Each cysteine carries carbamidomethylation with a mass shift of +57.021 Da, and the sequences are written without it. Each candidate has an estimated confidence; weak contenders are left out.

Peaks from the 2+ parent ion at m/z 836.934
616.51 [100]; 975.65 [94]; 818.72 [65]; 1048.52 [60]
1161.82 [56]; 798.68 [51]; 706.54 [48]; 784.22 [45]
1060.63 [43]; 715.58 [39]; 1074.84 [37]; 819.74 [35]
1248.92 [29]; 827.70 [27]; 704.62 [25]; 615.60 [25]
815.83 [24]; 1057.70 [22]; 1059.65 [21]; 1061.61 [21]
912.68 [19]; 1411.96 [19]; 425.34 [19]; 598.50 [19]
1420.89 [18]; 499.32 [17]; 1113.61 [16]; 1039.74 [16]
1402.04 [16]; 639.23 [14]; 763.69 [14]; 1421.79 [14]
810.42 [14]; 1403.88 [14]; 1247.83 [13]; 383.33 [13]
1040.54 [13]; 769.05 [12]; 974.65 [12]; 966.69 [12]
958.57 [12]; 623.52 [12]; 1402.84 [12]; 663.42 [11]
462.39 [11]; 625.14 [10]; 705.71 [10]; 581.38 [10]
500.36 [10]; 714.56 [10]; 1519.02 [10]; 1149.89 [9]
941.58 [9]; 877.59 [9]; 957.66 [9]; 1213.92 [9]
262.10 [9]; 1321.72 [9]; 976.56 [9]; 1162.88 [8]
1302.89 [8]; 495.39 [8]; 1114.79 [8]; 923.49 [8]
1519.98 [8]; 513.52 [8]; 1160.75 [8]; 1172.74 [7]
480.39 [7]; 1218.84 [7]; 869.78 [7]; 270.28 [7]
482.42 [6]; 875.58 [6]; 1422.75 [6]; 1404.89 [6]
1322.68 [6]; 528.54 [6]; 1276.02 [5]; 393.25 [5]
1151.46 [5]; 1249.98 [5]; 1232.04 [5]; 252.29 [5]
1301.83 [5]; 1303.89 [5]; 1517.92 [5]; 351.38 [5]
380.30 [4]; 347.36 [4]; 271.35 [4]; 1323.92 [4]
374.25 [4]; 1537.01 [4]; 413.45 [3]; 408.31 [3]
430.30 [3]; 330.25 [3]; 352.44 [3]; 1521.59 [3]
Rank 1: FNYSSVMEVPK(+8.01)IDK(+8.01)
Estimated probability: 99%
Could also be: none in contention
Modified residues: a heavy SILAC label on K11 and a heavy SILAC label on K14; Monoisotopic mass: 1671.8513 Da; Share of listed intensity explained: 43%; Backbone bonds with an ion: 11 of 13; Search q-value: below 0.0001; From protein: Large ribosomal subunit protein uL5 (rplE, A6QJ80); Protein positions: 20-33
Fragment annotation:
y2-H2O	252.29
b2	262.10
y2	270.28
y3	383.33
b3-NH3	408.31
b3	425.34
b4-NH3	495.39
b5-H2O	581.38
y5-H2O	598.50
y5	616.51
y11^2	625.14
y12^2	706.54
y6	715.58
y13^2	763.69
b8-NH3	941.58
y8-H2O	957.66
b8	958.57
y8	975.65
y8 13C	976.56
b9-H2O	1039.74
b9-H2O 13C	1040.54
b9	1057.70
y9	1074.84
y10	1161.82
y10 13C	1162.88
y11	1248.92
y11 13C	1249.98
b12	1403.88
b12 13C	1404.89
y12	1411.96
b13	1519.02
b13 13C	1519.98

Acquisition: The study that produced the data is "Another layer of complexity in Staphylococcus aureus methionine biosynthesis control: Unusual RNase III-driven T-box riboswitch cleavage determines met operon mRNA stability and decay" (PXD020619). This one is from Staphylococcus aureus subsp. aureus str. Newman. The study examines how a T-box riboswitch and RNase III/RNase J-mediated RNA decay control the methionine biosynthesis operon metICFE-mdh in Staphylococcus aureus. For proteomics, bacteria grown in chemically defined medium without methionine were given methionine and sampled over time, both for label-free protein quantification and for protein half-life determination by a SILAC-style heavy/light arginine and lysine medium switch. Experimental condition: strain: Newman; material: cells; medium: chemically defined medium without methionine; treatment: methionine addition after methionine deprivation; dose: 10 mM methionine. The digest was prepared with trypsin. MS2 resolution: low (0.5 m/z tolerance).